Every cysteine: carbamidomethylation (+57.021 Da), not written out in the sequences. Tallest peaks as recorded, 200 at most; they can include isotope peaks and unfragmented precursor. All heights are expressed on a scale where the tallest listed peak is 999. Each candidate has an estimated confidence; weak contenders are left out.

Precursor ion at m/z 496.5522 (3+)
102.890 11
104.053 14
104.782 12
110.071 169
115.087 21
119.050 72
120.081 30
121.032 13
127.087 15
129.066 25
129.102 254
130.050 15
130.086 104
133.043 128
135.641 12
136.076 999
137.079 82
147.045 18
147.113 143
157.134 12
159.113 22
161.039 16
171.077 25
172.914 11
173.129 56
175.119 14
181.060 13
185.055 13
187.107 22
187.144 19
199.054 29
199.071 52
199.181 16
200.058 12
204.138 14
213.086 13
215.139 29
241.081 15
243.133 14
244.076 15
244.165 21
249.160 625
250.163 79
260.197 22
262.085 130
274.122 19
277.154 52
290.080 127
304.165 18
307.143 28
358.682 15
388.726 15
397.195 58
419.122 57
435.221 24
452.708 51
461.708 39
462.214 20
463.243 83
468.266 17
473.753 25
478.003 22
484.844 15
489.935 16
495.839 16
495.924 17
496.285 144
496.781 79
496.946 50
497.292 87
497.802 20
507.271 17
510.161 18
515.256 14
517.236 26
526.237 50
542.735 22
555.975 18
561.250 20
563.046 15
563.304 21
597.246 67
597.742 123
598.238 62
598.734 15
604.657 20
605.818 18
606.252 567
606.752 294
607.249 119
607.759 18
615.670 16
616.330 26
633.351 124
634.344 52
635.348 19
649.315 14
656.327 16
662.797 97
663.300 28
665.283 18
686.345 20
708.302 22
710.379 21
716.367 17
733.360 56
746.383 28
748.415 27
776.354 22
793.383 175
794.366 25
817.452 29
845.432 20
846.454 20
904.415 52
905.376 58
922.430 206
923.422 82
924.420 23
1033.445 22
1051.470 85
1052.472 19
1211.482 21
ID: YICEECGIRCK
Confidence: very high
PTMs: only the fixed ones
Formula: C60H98N18O20S3
Precursor neutral mass: 1486.635 Da
Stretches of unproven order: G7-I8
Fragment assignments: 129.102 y1-18 | 130.086 y1-17 | 133.043 imm C(cam) | 136.076 imm Y | 137.079 imm Y+i | 147.113 y1 | 249.160 a2 | 250.163 a2+i | 262.085 int CE-28 | 274.122 int IC | 277.154 b2 | 290.080 int CE | 307.143 y2 | 397.195 y6^2 | 419.122 int CEE | 452.708 y7-18^2 | 461.708 y7^2 | 462.214 y7^2+i | 463.243 y3 | 517.236 y8-18^2 | 526.237 y8^2 | 597.246 y9-18^2 | 597.742 y9-17^2 | 598.238 y9-17^2+i | 598.734 y9-17^2+2i | 606.252 y9^2 | 606.752 y9^2+i | 607.249 y9^2+2i | 616.330 y5-17 | 633.351 y5 | 662.797 y10^2 | 663.300 y10^2+i | 776.354 y6-17 | 793.383 y6 | 904.415 y7-18 | 922.430 y7 | 1033.445 y8-18 | 1051.470 y8 | 1052.472 y8+i | 1211.482 y9

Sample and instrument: The sample was obtained from Homo sapiens. Experimental condition: strain: U2OS; treatment: hydroxyurea; time: 24 h; extract: His10-SUMO-2 conjugate purification (denaturing). Proteolytic enzyme: trypsin. Tandem mass spectra were obtained by HCD.